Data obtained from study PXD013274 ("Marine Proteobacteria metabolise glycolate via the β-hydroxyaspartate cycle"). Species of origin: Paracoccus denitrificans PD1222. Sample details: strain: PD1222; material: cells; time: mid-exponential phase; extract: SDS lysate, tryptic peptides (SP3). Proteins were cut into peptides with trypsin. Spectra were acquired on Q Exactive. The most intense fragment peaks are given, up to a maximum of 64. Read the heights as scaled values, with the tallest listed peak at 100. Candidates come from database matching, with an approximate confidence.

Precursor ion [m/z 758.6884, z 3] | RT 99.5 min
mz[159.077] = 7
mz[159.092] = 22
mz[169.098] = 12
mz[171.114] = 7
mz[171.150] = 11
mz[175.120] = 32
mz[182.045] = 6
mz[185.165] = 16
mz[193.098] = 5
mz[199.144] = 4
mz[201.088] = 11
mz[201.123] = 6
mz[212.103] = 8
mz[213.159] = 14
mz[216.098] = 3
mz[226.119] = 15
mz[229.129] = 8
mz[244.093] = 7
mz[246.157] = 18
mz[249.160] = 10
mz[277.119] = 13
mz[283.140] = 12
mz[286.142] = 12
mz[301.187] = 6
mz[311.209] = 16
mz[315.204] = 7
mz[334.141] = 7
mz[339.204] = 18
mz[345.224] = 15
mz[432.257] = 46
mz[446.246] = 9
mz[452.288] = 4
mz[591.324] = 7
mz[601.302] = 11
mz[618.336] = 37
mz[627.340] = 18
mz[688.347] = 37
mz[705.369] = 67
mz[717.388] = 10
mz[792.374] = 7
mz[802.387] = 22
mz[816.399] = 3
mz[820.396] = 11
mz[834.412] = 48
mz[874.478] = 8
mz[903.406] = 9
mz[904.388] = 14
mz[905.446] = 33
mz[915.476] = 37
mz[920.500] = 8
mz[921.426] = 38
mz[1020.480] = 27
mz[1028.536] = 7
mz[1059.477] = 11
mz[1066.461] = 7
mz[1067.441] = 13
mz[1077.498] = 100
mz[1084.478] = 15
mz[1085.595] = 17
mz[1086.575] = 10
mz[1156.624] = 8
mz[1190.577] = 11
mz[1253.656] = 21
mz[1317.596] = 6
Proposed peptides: {"VLTNC[Carbamidomethyl]GFEYLGDAESWSVAR": "almost certain, 99%"}
PTMs: carbamidomethylation on C5; Molecular formula: C100H148N26O33S; Theoretical neutral mass: 2273.0423 Da; Share of listed intensity explained: 68%; Cleavages seen: 14 of 19; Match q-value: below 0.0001; Protein match: GCN5-related N-acetyltransferase (Pden_4101, A1B9H3); Protein's organism: Paracoccus denitrificans; Measured neutral mass: 2273.043 Da
Interpreted peaks: immonium W 159.092; int LG 171.114; y1 175.120; a2 185.165; int AE 201.088; b2 213.159; int TN 216.098; y2-NH3 229.129; int GDA 244.093; y2 246.157; int FE 277.119; int LGD 286.142; int GFE 334.141; y3 345.224; y4 432.257; y5-NH3 601.302; y5 618.336; y6-NH3 688.347; y6 705.369; b7 792.374; y7-H2O 816.399; y7 834.412; b8-H2O 903.406; b8-NH3 904.388; y8 905.446; b8 921.426; y9 1020.480; y10-H2O 1059.477; b9-H2O 1066.461; b9-NH3 1067.441; y10 1077.498; b9 1084.478; y11 1190.577